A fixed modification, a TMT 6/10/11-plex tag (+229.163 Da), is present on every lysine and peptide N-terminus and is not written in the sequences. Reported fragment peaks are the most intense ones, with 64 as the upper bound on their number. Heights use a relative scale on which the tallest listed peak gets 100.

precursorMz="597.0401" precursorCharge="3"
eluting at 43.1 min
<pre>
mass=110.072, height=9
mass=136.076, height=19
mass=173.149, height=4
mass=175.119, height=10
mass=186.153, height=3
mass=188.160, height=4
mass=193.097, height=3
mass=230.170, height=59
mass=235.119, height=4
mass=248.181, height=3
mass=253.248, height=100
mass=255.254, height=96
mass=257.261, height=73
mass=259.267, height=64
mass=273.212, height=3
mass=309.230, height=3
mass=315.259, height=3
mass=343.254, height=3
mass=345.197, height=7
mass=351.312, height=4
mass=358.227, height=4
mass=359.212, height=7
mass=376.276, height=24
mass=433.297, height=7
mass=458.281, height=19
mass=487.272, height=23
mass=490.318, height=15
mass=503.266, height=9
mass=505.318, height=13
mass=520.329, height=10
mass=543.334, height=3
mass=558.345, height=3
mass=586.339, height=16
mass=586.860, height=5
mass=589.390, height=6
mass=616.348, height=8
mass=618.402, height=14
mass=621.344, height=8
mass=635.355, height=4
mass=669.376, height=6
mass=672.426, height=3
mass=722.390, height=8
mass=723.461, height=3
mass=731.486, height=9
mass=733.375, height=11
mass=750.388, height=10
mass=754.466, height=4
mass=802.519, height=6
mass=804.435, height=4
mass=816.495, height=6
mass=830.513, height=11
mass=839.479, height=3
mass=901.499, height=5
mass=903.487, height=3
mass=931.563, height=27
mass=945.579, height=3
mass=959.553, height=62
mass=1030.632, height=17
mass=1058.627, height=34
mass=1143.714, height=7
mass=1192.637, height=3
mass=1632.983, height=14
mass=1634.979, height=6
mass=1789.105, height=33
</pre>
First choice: DKQEVIIEK (near certain, 99%)
PTMs: only the fixed ones | Formula: C72[13C]12H144N15[15N]3O23 | Explained intensity: 32% | Bonds covered: 7 of 8 | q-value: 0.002 | Source protein: Translation machinery-associated protein 22 (KIW84_013891, A0A9D5BLD0) | Measured neutral mass: 1788.098 Da | Order not fixed by the main ion series: K2-Q3
Matched peaks: 376.276: y1+, 505.318: y2+, 618.402: y3+, 731.486: y4+, 345.197: b1+, 830.513: b3+, 959.553: b4+, 1058.627: b5+, 802.519: a3+, 931.563: a4+, 1030.632: a5+, 1789.105: prec+, 230.170: intact tag

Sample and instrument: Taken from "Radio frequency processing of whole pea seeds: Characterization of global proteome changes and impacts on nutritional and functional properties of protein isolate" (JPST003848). Derived from Lathyrus oleraceus subsp. oleraceus. Experimental condition: material: seed protein isolate. Digestion of the proteins employed trypsin. The instrument was Q Exactive.